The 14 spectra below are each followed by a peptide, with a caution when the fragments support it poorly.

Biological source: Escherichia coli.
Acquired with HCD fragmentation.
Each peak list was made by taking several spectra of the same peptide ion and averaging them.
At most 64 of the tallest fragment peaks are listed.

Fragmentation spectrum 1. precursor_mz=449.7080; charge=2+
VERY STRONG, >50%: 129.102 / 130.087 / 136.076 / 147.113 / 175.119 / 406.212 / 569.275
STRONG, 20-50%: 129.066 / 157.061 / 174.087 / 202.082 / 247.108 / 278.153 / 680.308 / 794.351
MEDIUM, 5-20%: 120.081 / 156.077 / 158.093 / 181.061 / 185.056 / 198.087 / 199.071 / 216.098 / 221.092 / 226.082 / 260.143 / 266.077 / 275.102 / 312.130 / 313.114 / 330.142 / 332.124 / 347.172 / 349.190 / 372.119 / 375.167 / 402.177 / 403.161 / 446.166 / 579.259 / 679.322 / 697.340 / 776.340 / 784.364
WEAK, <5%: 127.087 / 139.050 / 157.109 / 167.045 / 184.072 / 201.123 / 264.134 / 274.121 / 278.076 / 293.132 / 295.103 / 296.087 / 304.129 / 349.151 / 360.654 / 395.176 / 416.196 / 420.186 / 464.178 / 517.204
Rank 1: NSQYGAMK
How sure: 0.99
Competing matches: none close
Identified fragments: y(1)-18 = 129.10, y(1) = 147.11, y(4) = 406.21, y(5) = 569.28, immonium Y = 136.08, y(1)-17 = 130.09, y(2) = 278.15, a(2) = 174.09, y(6)-17 = 680.31, b(2) = 202.08, internal GA = 129.07, y(3) = 349.19, internal YG = 221.09, y(7) = 784.36, internal SQ = 216.10, y(6) = 697.34, b(2)-17 = 185.06, y(2)-18 = 260.14, b(3) = 330.14, b(3)-17 = 313.11, internal SQ-18 = 198.09, b(3)-18 = 312.13, b(2)-18 = 184.07, internal QYG = 349.15, internal QYGA = 420.19

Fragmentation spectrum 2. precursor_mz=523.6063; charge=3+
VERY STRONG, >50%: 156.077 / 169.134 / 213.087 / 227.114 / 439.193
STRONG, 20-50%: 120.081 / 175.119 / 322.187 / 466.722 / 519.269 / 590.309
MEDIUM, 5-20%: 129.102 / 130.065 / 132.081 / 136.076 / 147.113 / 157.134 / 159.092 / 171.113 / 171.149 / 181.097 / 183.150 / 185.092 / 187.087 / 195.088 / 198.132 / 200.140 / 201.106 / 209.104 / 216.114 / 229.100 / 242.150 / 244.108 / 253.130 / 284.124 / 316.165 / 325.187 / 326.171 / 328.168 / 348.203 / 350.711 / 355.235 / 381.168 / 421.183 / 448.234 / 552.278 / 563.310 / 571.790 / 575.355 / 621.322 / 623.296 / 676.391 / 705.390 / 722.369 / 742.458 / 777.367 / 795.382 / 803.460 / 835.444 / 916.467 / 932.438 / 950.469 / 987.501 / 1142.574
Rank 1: MPVVPLHGWLPDAH
How sure: 0.99
Competing matches: none close
Identified fragments: y(1) = 156.08, y(4) = 439.19, y(2) = 227.11, y(8)^2 = 466.72, y(10)^2 = 571.79, internal LPD = 326.17, y(7) = 795.38, y(2)-18 = 209.10, b(3) = 328.17, y(5) = 552.28, y(11)^2 = 621.32, internal PLH = 348.20, immonium W = 159.09, y(10) = 1142.57, y(8) = 932.44, internal HGW = 381.17, a(2) = 201.11, internal PDA = 284.12, y(4)-18 = 421.18, b(2) = 229.10, y(7)-18 = 777.37

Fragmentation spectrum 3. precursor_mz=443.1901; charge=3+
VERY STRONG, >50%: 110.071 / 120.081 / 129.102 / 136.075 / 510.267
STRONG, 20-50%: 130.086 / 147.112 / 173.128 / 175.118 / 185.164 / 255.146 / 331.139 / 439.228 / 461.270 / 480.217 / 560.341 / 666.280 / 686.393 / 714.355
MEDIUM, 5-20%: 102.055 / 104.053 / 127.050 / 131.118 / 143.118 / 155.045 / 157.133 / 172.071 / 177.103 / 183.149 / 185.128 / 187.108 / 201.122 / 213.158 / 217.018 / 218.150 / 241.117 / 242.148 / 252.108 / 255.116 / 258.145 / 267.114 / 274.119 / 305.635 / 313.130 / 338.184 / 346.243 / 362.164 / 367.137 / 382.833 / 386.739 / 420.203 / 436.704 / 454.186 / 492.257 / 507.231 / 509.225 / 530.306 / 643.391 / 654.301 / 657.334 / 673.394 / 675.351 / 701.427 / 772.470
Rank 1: M(ox)YPHEFSGGMR
How sure: 0.99
Competing matches: none close
Identified fragments: immonium H = 110.07, immonium F = 120.08, immonium Y = 136.08, y(1) = 175.12, y(5) = 507.23, immonium M = 104.05, immonium E = 102.06, y(9)^2 = 509.23, y(4) = 420.20, y(6) = 654.30

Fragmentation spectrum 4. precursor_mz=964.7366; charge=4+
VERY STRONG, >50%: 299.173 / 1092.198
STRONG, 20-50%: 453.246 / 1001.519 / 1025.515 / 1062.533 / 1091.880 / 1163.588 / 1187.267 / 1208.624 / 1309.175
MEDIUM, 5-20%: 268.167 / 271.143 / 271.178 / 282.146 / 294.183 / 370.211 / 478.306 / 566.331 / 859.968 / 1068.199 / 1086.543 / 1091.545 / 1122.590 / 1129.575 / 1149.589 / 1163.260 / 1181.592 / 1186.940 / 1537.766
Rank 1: NALATIAQAQEESLGDNKPADDLLN(deam)LEGVDRDLAFK
How sure: 0.85
Competing matches: none close
Identified fragments: y(30)^3 13C2 = 1092.20, b(3) = 299.17, y(30)^3 13C = 1091.88, y(18)^2 = 1001.52, b(5)-18 = 453.25, y(22)^2 = 1208.62, b(4) = 370.21, y(20)^2 = 1122.59, y(30)^3 = 1091.55, y(2) = 294.18, b(6)-18 = 566.33, y(4) = 478.31, a(3) = 271.18, y(10) = 1149.59, b(3)-17 = 282.15, y(15)^2 = 859.97, internal AQA = 271.14

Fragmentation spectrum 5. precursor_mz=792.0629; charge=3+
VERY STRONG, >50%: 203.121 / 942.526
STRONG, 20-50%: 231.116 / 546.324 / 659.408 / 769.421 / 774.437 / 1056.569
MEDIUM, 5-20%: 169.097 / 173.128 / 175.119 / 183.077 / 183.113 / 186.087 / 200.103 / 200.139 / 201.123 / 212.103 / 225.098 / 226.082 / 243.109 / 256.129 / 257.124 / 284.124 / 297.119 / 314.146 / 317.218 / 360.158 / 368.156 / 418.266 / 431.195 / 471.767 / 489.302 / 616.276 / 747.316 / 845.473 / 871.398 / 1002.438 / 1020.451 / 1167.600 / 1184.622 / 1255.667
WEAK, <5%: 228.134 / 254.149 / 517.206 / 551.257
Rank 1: MVEAGQMTATVAQNPADIGATGLK
How sure: 0.99
Competing matches: none close
Identified fragments: y(10) = 942.53, a(2) = 203.12, b(2) = 231.12, y(6) = 546.32, y(11) = 1056.57, y(7) = 659.41, y(8) = 774.44, b(3) = 360.16, b(10)-18 = 1002.44, internal AQ = 200.10, internal PAD = 284.12, y(9) = 845.47, y(13) = 1255.67, y(4) = 418.27, y(4)-17^2 = 201.12, y(10)^2 = 471.77, b(6) = 616.28, b(7) = 747.32, y(12) = 1184.62, y(12)-17 = 1167.60, internal QN = 243.11, internal GQ = 186.09, internal AQN = 314.15, b(4) = 431.20, internal AGQ = 257.12, internal NP = 212.10, y(5) = 489.30, y(3) = 317.22, b(10) = 1020.45, internal PA = 169.10

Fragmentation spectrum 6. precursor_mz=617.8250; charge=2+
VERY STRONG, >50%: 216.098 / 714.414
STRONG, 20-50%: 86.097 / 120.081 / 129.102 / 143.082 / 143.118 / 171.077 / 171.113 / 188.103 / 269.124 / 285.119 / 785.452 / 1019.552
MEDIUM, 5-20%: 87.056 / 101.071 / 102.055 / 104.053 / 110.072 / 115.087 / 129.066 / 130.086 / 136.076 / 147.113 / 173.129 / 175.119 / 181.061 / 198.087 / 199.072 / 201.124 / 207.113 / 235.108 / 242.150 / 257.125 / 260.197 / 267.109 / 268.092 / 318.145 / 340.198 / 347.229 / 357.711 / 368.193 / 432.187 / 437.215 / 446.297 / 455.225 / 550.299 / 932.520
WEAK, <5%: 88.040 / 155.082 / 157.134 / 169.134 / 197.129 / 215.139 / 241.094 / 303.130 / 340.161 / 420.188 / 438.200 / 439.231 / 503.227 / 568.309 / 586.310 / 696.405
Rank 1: NTSFAPGNVSIK
How sure: 0.99
Competing matches: none close
Identified fragments: y(7) = 714.41, b(2) = 216.10, a(2) = 188.10, y(8) = 785.45, immonium L/I = 86.10, immonium F = 120.08, b(3)-18 = 285.12, y(10) = 1019.55, y(1)-18 = 129.10, internal PGN = 269.12, y(1) = 147.11, internal PGNV = 368.19, y(9) = 932.52, y(3) = 347.23, y(7)^2 = 357.71, b(2)-18 = 198.09, internal SF-28 = 207.11, b(2)-17 = 199.07, internal SF = 235.11, internal PGNVS = 455.23, b(4)-18 = 432.19, y(1)-17 = 130.09, a(1) = 87.06, internal SI = 201.12, y(2) = 260.20, y(4) = 446.30, internal SI-28 = 173.13, b(3) = 303.13, b(5)-18 = 503.23, internal PGNVSI = 568.31, internal PG = 155.08, internal APGN = 340.16, y(7)-18 = 696.41

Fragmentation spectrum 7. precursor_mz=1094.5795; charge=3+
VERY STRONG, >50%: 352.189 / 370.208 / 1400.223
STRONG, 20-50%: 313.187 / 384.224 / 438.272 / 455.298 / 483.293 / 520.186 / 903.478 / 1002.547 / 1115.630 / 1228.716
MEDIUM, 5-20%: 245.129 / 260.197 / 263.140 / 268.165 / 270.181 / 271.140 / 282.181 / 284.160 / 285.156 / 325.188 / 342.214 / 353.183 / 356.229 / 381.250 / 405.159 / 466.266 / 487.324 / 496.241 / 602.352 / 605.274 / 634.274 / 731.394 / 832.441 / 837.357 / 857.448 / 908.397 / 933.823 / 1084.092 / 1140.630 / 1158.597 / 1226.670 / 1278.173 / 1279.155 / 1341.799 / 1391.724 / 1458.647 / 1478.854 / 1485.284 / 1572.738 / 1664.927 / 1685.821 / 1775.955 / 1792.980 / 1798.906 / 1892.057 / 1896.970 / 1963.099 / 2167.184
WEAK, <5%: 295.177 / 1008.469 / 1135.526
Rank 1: NVVGLPFC(cam)DIGFAVQGEHLIIVATEDNLLK
How sure: 0.99
Competing matches: none close
Identified fragments: b(4) = 370.21, y(25)^2 = 1400.22, b(3) = 313.19, internal PFC(cam)D = 520.19, b(5) = 483.29, a(5) = 455.30, y(8) = 903.48, y(10) = 1115.63, y(9) = 1002.55, y(11) = 1228.72, y(4) = 487.32, b(4)-17 = 353.18, y(15) = 1664.93, y(7) = 832.44, b(5)-17 = 466.27, internal PFC(cam) = 405.16, y(16) = 1792.98, internal VQG = 285.16, internal PF = 245.13, a(4) = 342.21, y(12) = 1341.80, y(13) = 1478.85, y(18) = 1963.10, y(27)^2 = 1485.28, y(16)-17 = 1775.96, y(17) = 1892.06, y(5) = 602.35, y(23)^2 = 1278.17, y(2) = 260.20, internal VGL = 270.18, internal GLP = 268.17, y(6) = 731.39, b(3)-18 = 295.18

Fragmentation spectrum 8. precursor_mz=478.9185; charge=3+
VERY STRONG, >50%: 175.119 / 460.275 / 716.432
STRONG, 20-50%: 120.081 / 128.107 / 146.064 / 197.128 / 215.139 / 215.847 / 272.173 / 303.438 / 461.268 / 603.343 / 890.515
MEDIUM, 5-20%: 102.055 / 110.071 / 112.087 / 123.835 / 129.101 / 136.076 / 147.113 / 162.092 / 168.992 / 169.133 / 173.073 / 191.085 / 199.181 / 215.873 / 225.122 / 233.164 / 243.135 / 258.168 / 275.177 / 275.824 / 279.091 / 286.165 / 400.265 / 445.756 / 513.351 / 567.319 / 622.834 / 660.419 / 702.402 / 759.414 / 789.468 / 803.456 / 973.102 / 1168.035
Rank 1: (ac)-MQGSVTEFLKPR
How sure: 0.99
Competing matches: none close
Identified fragments: y(1) = 175.12, a(1) = 146.06, y(7) = 890.52, immonium F = 120.08, y(2) = 272.17, y(10)^2 = 567.32, y(3) = 400.27, y(5) = 660.42, y(11)-17^2 = 622.83, y(7)^2 = 445.76, immonium E = 102.06, y(4) = 513.35, y(6) = 789.47, immonium R-17 = 112.09

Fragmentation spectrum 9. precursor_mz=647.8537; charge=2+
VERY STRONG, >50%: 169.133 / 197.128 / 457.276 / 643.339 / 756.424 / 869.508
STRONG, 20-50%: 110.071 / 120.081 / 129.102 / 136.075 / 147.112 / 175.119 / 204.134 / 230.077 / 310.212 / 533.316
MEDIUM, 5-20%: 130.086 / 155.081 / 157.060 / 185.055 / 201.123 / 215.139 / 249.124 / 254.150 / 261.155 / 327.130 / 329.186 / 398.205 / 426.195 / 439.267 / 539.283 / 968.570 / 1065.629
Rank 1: N(deam)NPVLIGEPGVGK
How sure: 0.50
Competing matches: NN(deam)PVLIGEPGVGK 0.50
The fragments leave the site open.
Identified fragments, taking the likeliest candidate: y(5) = 457.28, y(9) = 869.51, internal PV-28 = 169.13, y(7) = 643.34, internal PV = 197.13, y(8) = 756.42, b(2) = 230.08, y(1)-18 = 129.10, internal PVL = 310.21, y(11)^2 = 533.32, y(1) = 147.11, y(2) = 204.13, a(4) = 398.21, b(5) = 539.28, b(3) = 327.13, y(11) = 1065.63, b(4) = 426.20, y(1)-17 = 130.09, internal PGV = 254.15, internal PG = 155.08, y(10) = 968.57

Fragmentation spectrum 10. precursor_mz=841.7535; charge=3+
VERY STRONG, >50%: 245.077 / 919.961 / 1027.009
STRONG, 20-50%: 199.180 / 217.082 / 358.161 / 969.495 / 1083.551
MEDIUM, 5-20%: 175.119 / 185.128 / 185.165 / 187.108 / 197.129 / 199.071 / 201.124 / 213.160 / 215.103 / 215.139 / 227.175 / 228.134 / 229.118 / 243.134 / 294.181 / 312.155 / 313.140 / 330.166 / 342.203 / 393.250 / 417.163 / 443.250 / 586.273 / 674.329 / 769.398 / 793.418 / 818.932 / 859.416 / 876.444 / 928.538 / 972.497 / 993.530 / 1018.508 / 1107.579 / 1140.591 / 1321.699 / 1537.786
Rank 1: N(deam)ELLDVSDVSETINSIREDVFK
How sure: 0.99
Competing matches: none close
Identified fragments: b(2) = 245.08, y(18)^2 = 1027.01, y(16)^2 = 919.96, b(3) = 358.16, y(19)^2 = 1083.55, a(2) = 217.08, y(17)^2 = 969.50, internal LL-28 = 199.18, y(2) = 294.18, y(13) = 1537.79, y(15)^2 = 876.44, y(14)^2 = 818.93, y(9) = 1107.58, internal LLD = 342.20, y(13)^2 = 769.40, internal LL = 227.18, internal VS = 187.11, internal EL = 243.13, y(3) = 393.25, internal SI = 201.12, b(5) = 586.27, internal TI = 215.14, internal LD = 229.12, a(3) = 330.17, y(3)^2 = 197.13, y(8) = 993.53, y(6) = 793.42, internal IN = 228.13, internal DVSD = 417.16, internal DV = 215.10

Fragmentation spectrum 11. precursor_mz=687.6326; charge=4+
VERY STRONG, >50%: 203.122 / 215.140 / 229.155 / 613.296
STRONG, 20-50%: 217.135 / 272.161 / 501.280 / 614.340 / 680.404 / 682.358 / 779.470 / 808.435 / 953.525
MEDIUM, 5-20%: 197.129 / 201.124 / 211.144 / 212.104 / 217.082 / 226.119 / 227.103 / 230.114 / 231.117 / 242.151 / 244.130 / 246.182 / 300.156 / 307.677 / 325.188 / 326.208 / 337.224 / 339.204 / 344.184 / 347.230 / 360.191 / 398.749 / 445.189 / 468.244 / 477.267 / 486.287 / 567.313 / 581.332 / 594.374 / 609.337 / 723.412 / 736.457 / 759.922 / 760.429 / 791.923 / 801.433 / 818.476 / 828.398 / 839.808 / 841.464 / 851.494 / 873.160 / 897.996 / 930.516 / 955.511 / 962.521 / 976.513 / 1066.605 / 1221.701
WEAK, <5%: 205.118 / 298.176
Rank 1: MVVRQPLELVDM(ox)VEKLDLYITVK
How sure: 0.99
Competing matches: none close
Identified fragments: y(2)-17 = 229.16, a(2) = 203.12, b(5) = 614.34, b(8) = 953.53, y(3) = 347.23, b(2) = 231.12, y(21)^3 = 839.81, internal QPLE = 468.24, internal QPL = 339.20, y(16)^2 = 962.52, y(13)^2 = 791.92, y(7) = 851.49, y(6) = 736.46, y(14)^2 = 841.46, b(5)^2 = 307.68, y(10) = 1221.70, y(15)^2 = 898.00, y(13)-64^2 13C = 760.43, y(16)-64^2 = 930.52, y(2) = 246.18, b(9) = 1066.61, b(8)^2 = 477.27, b(4) = 486.29, y(13)-64^2 = 759.92

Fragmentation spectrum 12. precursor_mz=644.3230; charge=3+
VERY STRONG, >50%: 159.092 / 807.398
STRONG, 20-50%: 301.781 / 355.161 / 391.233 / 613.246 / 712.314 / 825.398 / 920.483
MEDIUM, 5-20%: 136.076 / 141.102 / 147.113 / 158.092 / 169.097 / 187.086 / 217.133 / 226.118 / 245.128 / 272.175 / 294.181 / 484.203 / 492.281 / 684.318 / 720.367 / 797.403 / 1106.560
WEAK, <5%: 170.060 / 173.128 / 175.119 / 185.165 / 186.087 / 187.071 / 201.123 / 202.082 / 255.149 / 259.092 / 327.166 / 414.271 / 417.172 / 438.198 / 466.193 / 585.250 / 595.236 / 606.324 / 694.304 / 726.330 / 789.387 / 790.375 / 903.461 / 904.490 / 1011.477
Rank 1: PAGEEEVLWLSNNTPFK
How sure: 0.99
Competing matches: none close
Identified fragments: immonium W = 159.09, y(7) = 807.40, y(3) = 391.23, b(7) = 712.31, b(6) = 613.25, y(8) = 920.48, b(8) = 825.40, b(4) = 355.16, b(5) = 484.20, y(9) = 1106.56, y(1) = 147.11, y(6) = 720.37, a(2) = 141.10, a(7) = 684.32, internal PF-28 = 217.13, y(4) = 492.28, b(2) = 169.10, internal PF = 245.13, y(2) = 294.18, a(8) = 797.40, b(3) = 226.12, b(6)-18 = 595.24, y(7)-17 = 790.38, b(5)-18 = 466.19, b(9) = 1011.48, internal LS = 201.12, y(5) = 606.32, a(6) = 585.25, y(7)-18 = 789.39, internal LS-28 = 173.13, internal SNNT = 417.17, y(8)-17 = 903.46, b(7)-18 = 694.30, internal EE = 259.09, a(4) = 327.17, internal GE = 187.07, internal SN = 202.08

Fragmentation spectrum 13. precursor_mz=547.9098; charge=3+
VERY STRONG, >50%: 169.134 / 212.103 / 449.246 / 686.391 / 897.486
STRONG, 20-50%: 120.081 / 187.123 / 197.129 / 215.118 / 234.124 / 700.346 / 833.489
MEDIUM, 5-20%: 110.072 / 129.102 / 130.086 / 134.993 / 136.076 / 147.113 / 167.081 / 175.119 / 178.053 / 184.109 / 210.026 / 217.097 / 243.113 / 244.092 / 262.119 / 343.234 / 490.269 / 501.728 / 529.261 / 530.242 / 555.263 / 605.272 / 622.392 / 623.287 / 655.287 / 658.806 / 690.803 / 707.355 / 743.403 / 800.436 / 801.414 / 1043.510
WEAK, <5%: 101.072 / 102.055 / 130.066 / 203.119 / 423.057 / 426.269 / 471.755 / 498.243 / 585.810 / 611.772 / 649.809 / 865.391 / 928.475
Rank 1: NFASYGHLM(ox)GEM(ox)PR
How sure: 0.99
Competing matches: none close
Identified fragments: immonium F = 120.08, a(2) = 234.12, y(12)^2 = 690.80, y(12)-64^2 = 658.81, immonium Y = 136.08, y(1) = 175.12, y(11)^2 = 655.29, immonium H = 110.07, y(11)-64^2 = 623.29, y(8)^2 = 501.73, y(5) = 605.27, b(2) = 262.12, y(9)^2 = 530.24, y(7) = 865.39, y(9)-64^2 = 498.24, y(10)^2 = 611.77, immonium E = 102.06

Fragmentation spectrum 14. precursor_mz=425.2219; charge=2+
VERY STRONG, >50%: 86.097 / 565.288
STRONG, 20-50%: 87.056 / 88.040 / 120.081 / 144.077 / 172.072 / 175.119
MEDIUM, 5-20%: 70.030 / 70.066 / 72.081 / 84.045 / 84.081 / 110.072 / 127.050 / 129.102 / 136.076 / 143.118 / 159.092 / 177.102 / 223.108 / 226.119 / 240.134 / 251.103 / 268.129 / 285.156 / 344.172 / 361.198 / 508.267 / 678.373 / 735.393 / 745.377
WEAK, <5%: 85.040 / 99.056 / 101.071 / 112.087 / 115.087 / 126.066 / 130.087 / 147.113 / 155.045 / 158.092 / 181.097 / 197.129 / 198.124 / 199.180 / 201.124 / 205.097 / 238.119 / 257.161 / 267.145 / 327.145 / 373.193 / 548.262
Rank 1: NGLGFWR
How sure: 0.99
Competing matches: none close
Identified fragments: immonium L/I = 86.10, y(4) = 565.29, b(2) = 172.07, immonium F = 120.08, y(1) = 175.12, a(1) = 87.06, a(2) = 144.08, y(2) = 361.20, immonium W = 159.09, b(3) = 285.16, internal GF-28 = 177.10, y(2)-17 = 344.17, y(6) = 735.39, b(3)-17 = 268.13, y(3) = 508.27, y(5) = 678.37, y(1)-17 = 158.09, internal GF = 205.10, b(3)-18 = 267.15, y(4)-17 = 548.26, b(2)-17 = 155.05, immonium R-17 = 112.09, a(3) = 257.16